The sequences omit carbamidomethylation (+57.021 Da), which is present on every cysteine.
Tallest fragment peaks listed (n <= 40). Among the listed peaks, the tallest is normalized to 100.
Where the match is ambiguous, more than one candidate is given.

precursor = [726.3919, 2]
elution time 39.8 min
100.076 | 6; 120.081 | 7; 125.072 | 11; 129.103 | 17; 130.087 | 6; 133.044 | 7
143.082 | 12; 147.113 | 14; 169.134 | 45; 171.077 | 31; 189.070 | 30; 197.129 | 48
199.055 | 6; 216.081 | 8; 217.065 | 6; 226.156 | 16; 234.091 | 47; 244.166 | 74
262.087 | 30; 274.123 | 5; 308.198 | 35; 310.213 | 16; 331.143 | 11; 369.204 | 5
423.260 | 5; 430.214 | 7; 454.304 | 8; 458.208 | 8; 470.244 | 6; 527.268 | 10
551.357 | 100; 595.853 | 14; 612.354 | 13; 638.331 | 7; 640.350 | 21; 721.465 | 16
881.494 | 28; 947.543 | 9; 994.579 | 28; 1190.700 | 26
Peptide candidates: {"CTPVICGLPPIPK": "99%"}
Modifications: only the fixed ones
Calculated mass: 1450.7676 Da
Mass error: +1.1 ppm
Intensity explained: 80%
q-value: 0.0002
Labelled peaks: [(147.113, "y1"), (244.166, "y2"), (454.304, "y4"), (551.357, "y5"), (721.465, "y7"), (881.494, "y8"), (994.579, "y9"), (1190.700, "y11"), (595.853, "y11++"), (262.087, "b2"), (458.208, "b4"), (129.103, "y1-H2O"), (130.087, "y1-NH3"), (226.156, "y2-H2O"), (133.044, "a1"), (234.091, "a2"), (331.143, "a3"), (430.214, "a4"), (169.134, "internal PV-CO"), (197.129, "internal PV"), (274.123, "internal IC"), (308.198, "internal LPP"), (310.213, "internal PVI"), (470.244, "internal PVIC"), (527.268, "internal PVICG"), (640.350, "internal PVICGL")]

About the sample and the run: Source organism: Salmo salar. Digested with trypsin. The fragmentation method was HCD, and the measurements were made on Q Exactive.